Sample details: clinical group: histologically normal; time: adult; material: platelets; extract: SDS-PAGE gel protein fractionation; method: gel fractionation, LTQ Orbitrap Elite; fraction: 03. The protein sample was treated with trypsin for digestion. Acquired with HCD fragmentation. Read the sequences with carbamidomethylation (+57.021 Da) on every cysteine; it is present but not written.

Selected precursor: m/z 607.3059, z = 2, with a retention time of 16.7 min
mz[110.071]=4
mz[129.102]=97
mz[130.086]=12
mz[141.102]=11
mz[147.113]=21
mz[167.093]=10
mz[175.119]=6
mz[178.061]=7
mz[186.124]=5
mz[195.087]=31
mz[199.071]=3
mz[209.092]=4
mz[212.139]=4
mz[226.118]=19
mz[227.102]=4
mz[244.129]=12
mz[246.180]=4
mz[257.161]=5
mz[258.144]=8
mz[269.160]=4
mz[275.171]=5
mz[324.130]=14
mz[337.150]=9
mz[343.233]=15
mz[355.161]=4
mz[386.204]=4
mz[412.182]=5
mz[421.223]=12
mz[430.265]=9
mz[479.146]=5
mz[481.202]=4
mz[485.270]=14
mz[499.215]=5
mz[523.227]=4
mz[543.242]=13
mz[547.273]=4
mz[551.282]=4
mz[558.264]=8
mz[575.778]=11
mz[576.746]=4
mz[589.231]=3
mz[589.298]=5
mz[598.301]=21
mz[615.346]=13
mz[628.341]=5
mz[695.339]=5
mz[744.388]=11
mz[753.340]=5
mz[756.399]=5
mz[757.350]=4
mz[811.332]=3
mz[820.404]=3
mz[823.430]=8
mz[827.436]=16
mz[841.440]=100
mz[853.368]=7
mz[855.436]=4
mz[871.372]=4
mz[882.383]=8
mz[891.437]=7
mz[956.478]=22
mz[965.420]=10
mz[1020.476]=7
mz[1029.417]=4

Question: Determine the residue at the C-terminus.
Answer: K = lysine.

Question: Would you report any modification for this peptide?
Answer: The answer is no.

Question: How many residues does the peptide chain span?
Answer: Length: 11 residues.

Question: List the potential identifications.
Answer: EDKPEGQSPVK
Conf.: almost certain, 99%

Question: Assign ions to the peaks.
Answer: 147.11 y1 +K, 246.18 y2 +V, 343.23 y3 +P, 430.27 y4 +S, 615.35 y6 +GQ, 744.39 y7 +E, 841.44 y8 +P, 421.22 y8(2+), 485.27 y9(2+) +K, 871.37 b8, 129.10 y1-H2O, 130.09 y1-NH3, 823.43 y8-H2O, 355.16 b3-H2O, 853.37 b8-H2O, 598.30 precursor-H2O(2+), 412.18 internal-PEGQ, 499.22 internal-PEGQS

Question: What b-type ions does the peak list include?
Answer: b8.